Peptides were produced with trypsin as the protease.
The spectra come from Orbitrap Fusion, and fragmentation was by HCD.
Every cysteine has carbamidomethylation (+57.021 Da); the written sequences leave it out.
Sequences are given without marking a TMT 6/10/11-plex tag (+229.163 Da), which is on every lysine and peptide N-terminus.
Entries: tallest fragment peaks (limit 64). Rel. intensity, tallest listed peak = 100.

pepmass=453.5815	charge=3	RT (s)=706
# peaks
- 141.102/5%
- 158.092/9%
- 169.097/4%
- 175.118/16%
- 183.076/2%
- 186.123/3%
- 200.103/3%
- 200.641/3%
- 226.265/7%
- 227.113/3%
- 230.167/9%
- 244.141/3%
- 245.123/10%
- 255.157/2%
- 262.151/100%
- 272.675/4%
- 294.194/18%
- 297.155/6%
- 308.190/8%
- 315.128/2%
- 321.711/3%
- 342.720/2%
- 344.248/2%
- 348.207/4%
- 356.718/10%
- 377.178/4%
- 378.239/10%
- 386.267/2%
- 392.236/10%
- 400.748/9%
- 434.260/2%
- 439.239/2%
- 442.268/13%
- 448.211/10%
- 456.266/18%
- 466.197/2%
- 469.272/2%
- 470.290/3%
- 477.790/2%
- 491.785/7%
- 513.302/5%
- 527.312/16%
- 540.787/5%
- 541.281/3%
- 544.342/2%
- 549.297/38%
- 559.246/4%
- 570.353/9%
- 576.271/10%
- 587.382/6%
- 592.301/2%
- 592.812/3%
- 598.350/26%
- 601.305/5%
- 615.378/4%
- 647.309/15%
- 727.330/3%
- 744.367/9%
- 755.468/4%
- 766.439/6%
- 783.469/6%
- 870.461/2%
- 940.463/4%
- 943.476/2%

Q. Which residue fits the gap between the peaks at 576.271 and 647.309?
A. The spacing comes out at 71.038. That corresponds to alanine (A), residue mass 71.037.

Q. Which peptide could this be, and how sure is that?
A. RTGAPAQADSR (99%)

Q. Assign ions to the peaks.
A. 175.118 (y1); 262.151 (y2); 377.178 (y3); 448.211 (y4); 576.271 (y5); 647.309 (y6); 744.367 (y7); 386.267 (b1); 544.342 (b3); 272.675 (b3++); 615.378 (b4); 308.190 (b4++); 356.718 (b5++); 783.469 (b6); 392.236 (b6++); 456.266 (b7++); 491.785 (b8++); 549.297 (b9++); 592.812 (b10++); 158.092 (y1-NH3); 244.141 (y2-H2O); 245.123 (y2-NH3); 559.246 (y5-NH3); 727.330 (y7-NH3); 470.290 (b2-NH3); 527.312 (b3-NH3); 598.350 (b4-NH3); 348.207 (b5-NH3++); 766.439 (b6-NH3); 540.787 (b9-NH3++); 587.382 (a4); 755.468 (a6); 141.102 (int AP-CO); 169.097 (int AP); 200.103 (int AQ); 297.155 (int PAQ); 315.128 (int QAD)

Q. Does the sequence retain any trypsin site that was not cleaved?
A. 1, located after R1.

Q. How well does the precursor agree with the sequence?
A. Compared with the calculated m/z (453.5828), the error amounts to -2.8 ppm.

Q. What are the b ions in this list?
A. b1, b3, b4, b5, b6, b7, b8, b9 and b10.